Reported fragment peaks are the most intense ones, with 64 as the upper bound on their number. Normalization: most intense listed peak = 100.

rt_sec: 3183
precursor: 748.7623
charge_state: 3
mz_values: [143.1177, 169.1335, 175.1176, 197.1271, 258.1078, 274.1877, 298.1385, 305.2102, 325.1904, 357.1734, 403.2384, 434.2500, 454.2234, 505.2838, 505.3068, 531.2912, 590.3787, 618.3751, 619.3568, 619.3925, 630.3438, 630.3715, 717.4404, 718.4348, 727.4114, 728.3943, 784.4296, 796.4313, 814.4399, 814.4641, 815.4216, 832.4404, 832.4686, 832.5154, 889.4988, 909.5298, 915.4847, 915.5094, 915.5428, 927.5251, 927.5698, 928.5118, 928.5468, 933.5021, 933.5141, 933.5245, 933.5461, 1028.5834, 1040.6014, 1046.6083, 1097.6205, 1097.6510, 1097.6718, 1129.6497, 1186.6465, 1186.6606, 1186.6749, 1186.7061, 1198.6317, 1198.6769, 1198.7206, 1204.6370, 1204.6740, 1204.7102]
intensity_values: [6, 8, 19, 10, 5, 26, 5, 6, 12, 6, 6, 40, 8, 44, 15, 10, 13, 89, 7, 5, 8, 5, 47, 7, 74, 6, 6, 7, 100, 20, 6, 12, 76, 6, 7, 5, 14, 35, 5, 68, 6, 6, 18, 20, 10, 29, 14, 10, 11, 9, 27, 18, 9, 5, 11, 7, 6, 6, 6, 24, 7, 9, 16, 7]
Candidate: [+304.2054]-EALVDTLTGILSPVQEVR (99%)
Modifications: an iTRAQ 8-plex tag on the N-terminus; Precursor error: -1.3 ppm; Share of listed intensity explained: 74%; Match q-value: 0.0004; From protein: Importin N-terminal domain-containing protein (IPO9, A0ABI7WAX5); Residues: 23-40; Protein's organism: Felis catus; Order not shown by the fragments: P13-V14, Q15-E16
Assigned peaks: y7 = 814.4399; b3 = 618.3751; b5 = 832.4686; y6 = 727.4114; y8 = 927.5251; b4 = 717.4404; b2 = 505.2838; b1 = 434.2500; b6-H2O = 915.5094; b6 = 933.5245; y10 = 1097.6205; y2 = 274.1877; y11 = 1198.6769; b5-H2O = 814.4641; y1 = 175.1176; b9 = 1204.6740; a3 = 590.3787; y9 = 1040.6014; b7-H2O = 1028.5834; y4 = 531.2912; int. PV = 197.1271; b7 = 1046.6083; int. PV-CO = 169.1335; b9-H2O = 1186.6606; y7-H2O = 796.4313; intact tag = 305.2102; int. VQE = 357.1734; int. QE = 258.1078; y8-H2O = 909.5298; b8-H2O = 1129.6497

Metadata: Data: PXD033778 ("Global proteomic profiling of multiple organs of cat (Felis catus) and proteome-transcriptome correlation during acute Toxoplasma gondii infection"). The biological source of the sample is Felis catus. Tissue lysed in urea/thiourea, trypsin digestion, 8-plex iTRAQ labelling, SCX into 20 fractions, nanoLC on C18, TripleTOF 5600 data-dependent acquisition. Recorded for this sample: time: 7 days post-infection. Digestion was done with trypsin. Data acquired on TripleTOF 5600.